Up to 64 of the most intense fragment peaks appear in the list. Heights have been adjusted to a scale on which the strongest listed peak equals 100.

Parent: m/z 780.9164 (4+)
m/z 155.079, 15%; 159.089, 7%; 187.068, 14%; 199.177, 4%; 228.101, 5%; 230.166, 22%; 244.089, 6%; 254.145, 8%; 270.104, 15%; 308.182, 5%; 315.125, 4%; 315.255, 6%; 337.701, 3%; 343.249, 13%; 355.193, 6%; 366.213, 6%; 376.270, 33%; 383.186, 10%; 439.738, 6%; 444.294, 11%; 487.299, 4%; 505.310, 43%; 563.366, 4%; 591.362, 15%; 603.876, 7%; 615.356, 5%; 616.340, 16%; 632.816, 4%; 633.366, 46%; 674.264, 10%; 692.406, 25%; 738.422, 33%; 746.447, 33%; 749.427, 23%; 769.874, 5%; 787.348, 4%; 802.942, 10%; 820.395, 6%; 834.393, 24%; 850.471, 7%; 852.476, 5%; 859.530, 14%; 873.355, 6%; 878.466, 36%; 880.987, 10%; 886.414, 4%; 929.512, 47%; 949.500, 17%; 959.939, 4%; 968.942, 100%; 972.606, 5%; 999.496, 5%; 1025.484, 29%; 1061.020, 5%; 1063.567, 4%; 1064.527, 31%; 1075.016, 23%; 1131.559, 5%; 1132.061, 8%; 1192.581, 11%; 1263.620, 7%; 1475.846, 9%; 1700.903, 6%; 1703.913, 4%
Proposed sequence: [TMT6plex]-ITFTGEADQAPGVEPGDIVLLLQEK[TMT6plex] with a sodium ion in place of a proton (+21.982 Da) (unlocalised)
Assignment confidence: 0.90
Source protein: DnaJ homolog subfamily A member 2 (Dnaja2, Q9QYJ0)
Taxon: Mus musculus
Observed mass: 3119.636 Da
Interpreted peaks: 376.270 (y_1+), 505.310 (y_2+), 633.366 (y_3+), 746.447 (y_4+), 859.530 (y_5+), 972.606 (y_6+), 1475.846 (y_11+), 738.422 (y_11++), 802.942 (y_12++), 852.476 (y_13++), 880.987 (y_14++), 929.512 (y_15++), 343.249 (b_1+), 444.294 (b_2+), 591.362 (b_3+), 692.406 (b_4+), 749.427 (b_5+), 878.466 (b_6+), 949.500 (b_7+), 1064.527 (b_8+), 1192.581 (b_9+), 1263.620 (b_10+), 487.299 (y_2-H2O+), 615.356 (y_3-H2O+), 616.340 (y_3-NH3+), 308.182 (y_3-H2O++), 315.255 (a_1+), 563.366 (a_3+), 850.471 (a_6+), 155.079 (internal PG), 187.068 (internal GE), 244.089 (internal DQ), 254.145 (internal PGV), 315.125 (internal ADQ), 383.186 (internal PGVE), 230.166 (whole tag)

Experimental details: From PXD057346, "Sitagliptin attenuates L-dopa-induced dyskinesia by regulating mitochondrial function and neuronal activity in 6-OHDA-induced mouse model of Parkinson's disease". organism=Mus musculus. Striatal proteins digested on S-Trap with trypsin/LysC, TMT 11-plex labelled, pooled, high-pH reversed-phase fractionated into 24 fractions; nanoLC on C18 with Orbitrap Exploris 240 plus FAIMS Pro (CV -45/-60), HCD MS/MS. Sample conditions: run type: fraction series; material: striatum; mixed conditions: vehicle + L-dopa and sitagliptin + L-dopa; fraction: fraction 03. Proteolysis was carried out with trypsin. MS instrument: Orbitrap Exploris 240 | fragmentation: HCD.